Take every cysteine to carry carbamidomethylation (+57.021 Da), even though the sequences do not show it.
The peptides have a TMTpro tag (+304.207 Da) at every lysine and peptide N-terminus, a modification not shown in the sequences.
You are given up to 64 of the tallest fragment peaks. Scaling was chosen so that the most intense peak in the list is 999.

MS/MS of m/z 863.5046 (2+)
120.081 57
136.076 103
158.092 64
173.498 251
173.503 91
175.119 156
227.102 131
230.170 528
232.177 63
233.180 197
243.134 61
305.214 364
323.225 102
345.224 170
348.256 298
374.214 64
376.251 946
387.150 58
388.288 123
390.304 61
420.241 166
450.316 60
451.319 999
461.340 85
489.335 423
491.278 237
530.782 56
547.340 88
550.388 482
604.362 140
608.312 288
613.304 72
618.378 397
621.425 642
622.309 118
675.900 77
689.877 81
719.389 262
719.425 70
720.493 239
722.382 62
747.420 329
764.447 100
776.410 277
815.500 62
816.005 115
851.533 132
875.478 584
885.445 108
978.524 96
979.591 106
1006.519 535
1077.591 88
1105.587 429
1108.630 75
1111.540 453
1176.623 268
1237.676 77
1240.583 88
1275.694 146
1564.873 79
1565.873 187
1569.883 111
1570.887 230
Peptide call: AIEEQMVAVK [very strong]
Molecular formula: C64[13C]14H134N14[15N]4O22S | Calculated mass: 1724.9992 Da | Error: -2.6 ppm | Intensity explained: 58% | Cleavages seen: 9 of 9 | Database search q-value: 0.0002 | From protein: RNA cytidine acetyltransferase (Nat10, A6HNS0) | Location: 913-922 | Species: Rattus norvegicus | Precursor neutral mass: 1724.995 Da | Residues whose order the peaks leave open: none
Annotation:
451.319 → y1
376.251 → b1
621.425 → y3
875.478 → b5
1006.519 → b6
550.388 → y2
1105.587 → b7
489.335 → b2
618.378 → b3
305.214 → cleaved tag
747.420 → b4
348.256 → a1
1176.623 → b8
720.493 → y4
1275.694 → b9
851.533 → y5
979.591 → y6
978.524 → a6
1077.591 → a7
461.340 → a2
1237.676 → y8
1108.630 → y7
719.425 → a4
243.134 → internal-IE
387.150 → internal-EEQ

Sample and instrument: Sample species: Rattus norvegicus. Recorded for this sample: material: whole brain. Protein cleavage by trypsin. The instrument in this experiment was Orbitrap Fusion; ions were fragmented by HCD.